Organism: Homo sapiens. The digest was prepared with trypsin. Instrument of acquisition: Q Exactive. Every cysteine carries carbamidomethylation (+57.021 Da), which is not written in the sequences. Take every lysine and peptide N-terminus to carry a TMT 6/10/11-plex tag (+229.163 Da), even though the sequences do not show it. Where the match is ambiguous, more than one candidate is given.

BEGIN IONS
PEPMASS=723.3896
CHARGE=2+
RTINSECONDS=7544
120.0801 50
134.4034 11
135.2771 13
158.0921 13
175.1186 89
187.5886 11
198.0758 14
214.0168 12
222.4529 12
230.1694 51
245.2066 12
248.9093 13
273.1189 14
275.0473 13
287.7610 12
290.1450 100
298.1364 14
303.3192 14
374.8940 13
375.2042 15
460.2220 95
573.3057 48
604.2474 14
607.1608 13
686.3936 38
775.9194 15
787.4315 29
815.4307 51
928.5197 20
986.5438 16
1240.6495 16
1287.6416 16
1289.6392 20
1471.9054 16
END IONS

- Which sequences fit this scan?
  #1 DDILEILDDR	0.99

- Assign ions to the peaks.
  290.1450 [y2], 460.2220 [b2], 175.1186 [y1], 815.4307 [b5], 230.1694 [cleaved tag], 573.3057 [b3], 686.3936 [b4], 787.4315 [a5], 928.5197 [b6], 986.5438 [y8], 273.1189 [y2-NH3], 158.0921 [y1-NH3]